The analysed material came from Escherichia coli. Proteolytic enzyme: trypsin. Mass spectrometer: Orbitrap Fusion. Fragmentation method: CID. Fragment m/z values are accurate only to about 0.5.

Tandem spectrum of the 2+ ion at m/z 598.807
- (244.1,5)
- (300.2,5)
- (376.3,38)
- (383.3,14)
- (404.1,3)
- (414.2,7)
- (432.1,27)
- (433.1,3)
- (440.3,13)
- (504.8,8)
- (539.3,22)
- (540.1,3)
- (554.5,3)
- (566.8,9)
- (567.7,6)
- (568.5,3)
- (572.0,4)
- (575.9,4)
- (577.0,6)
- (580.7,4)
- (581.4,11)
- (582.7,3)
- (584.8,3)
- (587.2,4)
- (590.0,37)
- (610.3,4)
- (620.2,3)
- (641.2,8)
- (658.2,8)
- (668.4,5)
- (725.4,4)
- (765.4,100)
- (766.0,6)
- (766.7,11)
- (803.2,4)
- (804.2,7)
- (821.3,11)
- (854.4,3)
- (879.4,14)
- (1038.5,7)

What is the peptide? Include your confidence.
1. TSENPEYK[TMT6plex]	very high, 99%

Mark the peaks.
* 765.4 = y4
* 376.3 = y1
* 590.0 = precursor-H2O++
* 432.1 = b4
* 539.3 = y2
* 383.3 = y4++
* 879.4 = y5
* 440.3 = y5++
* 821.3 = b7
* 504.8 = y6++
* 641.2 = b6-NH3
* 658.2 = b6
* 804.2 = b7-NH3
* 414.2 = b4-H2O
* 668.4 = y3
* 300.2 = b3-H2O
* 803.2 = b7-H2O
* 540.1 = y2 13C
* 404.1 = a4
* 433.1 = b4 13C

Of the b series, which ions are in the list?
b4, b6 and b7.

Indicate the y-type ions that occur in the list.
y1, y2, y3, y4, y5 and y6.

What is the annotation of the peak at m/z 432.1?
The annotation at m/z 432.1 is b4, which stands for the first 4 residues (TSEN), charge 1+.

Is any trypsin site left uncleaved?
None present.